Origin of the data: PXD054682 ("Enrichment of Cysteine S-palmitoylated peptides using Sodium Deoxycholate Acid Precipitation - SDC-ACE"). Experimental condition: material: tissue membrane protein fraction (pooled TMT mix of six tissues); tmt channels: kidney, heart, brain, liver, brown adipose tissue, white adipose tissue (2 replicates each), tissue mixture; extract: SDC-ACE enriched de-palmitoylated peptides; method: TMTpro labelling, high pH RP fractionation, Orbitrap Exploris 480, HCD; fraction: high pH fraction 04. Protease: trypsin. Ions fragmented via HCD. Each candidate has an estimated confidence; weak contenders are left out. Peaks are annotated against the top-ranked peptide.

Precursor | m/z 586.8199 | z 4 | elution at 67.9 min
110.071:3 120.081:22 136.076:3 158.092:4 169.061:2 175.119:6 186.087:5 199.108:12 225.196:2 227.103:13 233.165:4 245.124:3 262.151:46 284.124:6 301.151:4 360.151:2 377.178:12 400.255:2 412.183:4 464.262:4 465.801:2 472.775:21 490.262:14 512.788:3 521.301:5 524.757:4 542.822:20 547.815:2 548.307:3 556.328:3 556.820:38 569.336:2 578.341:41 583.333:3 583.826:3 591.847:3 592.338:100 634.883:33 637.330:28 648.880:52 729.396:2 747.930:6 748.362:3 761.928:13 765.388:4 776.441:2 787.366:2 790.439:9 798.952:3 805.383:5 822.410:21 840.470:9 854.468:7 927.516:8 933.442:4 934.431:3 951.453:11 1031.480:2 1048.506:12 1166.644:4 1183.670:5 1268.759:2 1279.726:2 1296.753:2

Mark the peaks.
y1 +R = 175.12 | y2 +S = 262.15 | y3 +D = 377.18 | y4 +I = 490.26 | y5 +F = 637.33 | y6 +Q = 765.39 | y7 +G = 822.41 | y8 +E = 951.45 | y9 +P = 1048.51 | y9++ = 524.76 | b7++ = 472.78 | b8++ +P = 521.30 | b9++ +A = 556.82 | b10 +A = 1183.67 | b10++ = 592.34 | b11 +I = 1296.75 | b11++ = 648.88 | b13++ +PE = 761.93 | b14++ +G = 790.44 | b15++ +Q = 854.47 | y1-NH3 = 158.09 | y2-NH3 = 245.12 | y3-NH3 = 360.15 | y6-NH3 = 748.36 | y7-NH3 = 805.38 | y8-H2O = 933.44 | y8-NH3 = 934.43 | y9-NH3 = 1031.48 | b7-NH3 = 927.52 | b7-NH3++ = 464.26 | b8-NH3++ = 512.79 | b9-H2O++ = 547.82 | b9-NH3++ = 548.31 | b10-NH3 = 1166.64 | b10-H2O++ = 583.33 | b10-NH3++ = 583.83 | b11-NH3 = 1279.73 | a11 = 1268.76 | int. GQ = 186.09 | int. PE-CO = 199.11 | int. PE = 227.10 | int. PEG = 284.12 | int. PEGQ = 412.18 | imm F = 120.08 | imm Y = 136.08

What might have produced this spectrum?
QRYRILNPAAIPEGQFIDSR
Match confidence: confident